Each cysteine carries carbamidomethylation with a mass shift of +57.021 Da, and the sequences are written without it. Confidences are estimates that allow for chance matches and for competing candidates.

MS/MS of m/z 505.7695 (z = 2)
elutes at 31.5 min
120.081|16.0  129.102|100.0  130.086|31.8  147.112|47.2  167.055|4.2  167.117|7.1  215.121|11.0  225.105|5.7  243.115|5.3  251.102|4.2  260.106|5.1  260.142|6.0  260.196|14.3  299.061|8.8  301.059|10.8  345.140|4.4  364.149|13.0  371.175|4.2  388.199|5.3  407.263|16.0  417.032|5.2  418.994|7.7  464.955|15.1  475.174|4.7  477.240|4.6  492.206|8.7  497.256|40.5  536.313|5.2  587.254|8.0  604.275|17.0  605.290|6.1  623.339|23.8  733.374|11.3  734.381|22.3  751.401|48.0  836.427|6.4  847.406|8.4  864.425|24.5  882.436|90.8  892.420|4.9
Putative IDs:
1) KMQSEFIK	99%
Modifications: none | Chemical formula: C45H75N11O13S | Monoisotopic mass: 1009.5267 Da | Mass error: -2.2 ppm | Intensity explained: 79% | Bonds covered: 6 of 7 | Source protein: Protein kintoun (DNAAF2, Q9NVR5) | Residues: 749-756 | Protein's organism: Homo sapiens | Precursor neutral mass: 1009.524 Da | Stretches of unproven order: S4-E5
Peak annotations: Imm-F (120.081), y1-H2O (129.102), y1-NH3 (130.086), y1 (147.112), b2-NH3 (243.115), internal MQ (260.106), b2 (260.142), y2 (260.196), internal QSE (345.140), internal SEF (364.149), b3-NH3 (371.175), b3 (388.199), y3 (407.263), internal QSEF (492.206), parent-NH3++ (497.256), b5 (604.275), y5 (623.339), y6 (751.401), a7 (836.427), b7-NH3 (847.406), b7 (864.425), y7 (882.436)

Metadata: Species sampled: Homo sapiens. Fragmentation: HCD.